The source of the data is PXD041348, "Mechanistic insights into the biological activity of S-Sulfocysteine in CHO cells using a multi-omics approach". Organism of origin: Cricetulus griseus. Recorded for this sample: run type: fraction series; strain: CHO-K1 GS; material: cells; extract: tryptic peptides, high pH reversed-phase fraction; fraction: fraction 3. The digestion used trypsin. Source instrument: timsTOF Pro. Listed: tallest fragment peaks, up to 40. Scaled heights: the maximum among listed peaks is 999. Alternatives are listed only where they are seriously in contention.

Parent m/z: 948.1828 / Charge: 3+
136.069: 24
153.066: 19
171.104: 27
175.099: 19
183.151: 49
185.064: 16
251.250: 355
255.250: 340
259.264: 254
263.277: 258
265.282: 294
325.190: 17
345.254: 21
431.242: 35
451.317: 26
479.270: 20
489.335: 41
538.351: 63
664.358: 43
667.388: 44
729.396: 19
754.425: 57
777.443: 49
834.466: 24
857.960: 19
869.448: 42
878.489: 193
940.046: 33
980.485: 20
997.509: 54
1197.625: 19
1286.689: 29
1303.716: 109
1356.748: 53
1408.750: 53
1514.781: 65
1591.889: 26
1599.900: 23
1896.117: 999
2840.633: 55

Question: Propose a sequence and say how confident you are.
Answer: [+304.2071]-SSGQLTPLNTATGLSLQDSESK[+304.2071] (very strong)

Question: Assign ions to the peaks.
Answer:
ion	m/z
y1	451.317
y2	538.351
b4	664.358
y3	667.388
y4	754.425
b5	777.443
y5	869.448
b6	878.489
y6-NH3	980.485
y6	997.509
y8	1197.625
b10-NH3	1286.689
b10	1303.716
b11-H2O	1356.748

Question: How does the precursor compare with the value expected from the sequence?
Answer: The m/z should be 948.1812 in theory, so the error is +1.7 ppm.